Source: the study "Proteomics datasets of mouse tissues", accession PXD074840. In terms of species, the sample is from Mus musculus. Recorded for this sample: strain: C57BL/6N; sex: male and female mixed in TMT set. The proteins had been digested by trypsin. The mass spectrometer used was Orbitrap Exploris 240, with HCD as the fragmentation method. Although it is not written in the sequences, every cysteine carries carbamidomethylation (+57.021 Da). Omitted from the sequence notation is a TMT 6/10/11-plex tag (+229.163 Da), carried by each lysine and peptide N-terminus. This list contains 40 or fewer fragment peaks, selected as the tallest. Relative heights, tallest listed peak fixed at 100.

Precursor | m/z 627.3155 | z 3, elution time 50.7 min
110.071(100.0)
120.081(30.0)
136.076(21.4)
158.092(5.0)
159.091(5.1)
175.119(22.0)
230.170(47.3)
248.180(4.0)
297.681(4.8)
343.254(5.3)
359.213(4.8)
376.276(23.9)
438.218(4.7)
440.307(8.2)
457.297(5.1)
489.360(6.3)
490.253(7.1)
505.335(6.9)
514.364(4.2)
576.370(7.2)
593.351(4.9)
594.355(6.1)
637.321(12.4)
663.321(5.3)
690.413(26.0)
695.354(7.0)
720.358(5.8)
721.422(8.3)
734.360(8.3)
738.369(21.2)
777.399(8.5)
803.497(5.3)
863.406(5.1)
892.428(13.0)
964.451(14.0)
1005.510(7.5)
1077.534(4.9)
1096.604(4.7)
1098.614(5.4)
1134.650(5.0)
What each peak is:
* 110.071 = imm. H
* 120.081 = imm. F
* 158.092 = y1-NH3
* 175.119 = y1
* 230.170 = whole tag
* 359.213 = b1
* 438.218 = b5++
* 490.253 = b2
* 637.321 = b3
* 720.358 = b4-H2O
* 738.369 = b4
* 777.399 = y6
* 892.428 = y7
* 1005.510 = y8
Proposed peptide: EMFTHLDQNFVNR (confident)
Modified residues: only the fixed ones
Monoisotopic mass: 1878.9250 Da
Precursor error: -0.2 ppm
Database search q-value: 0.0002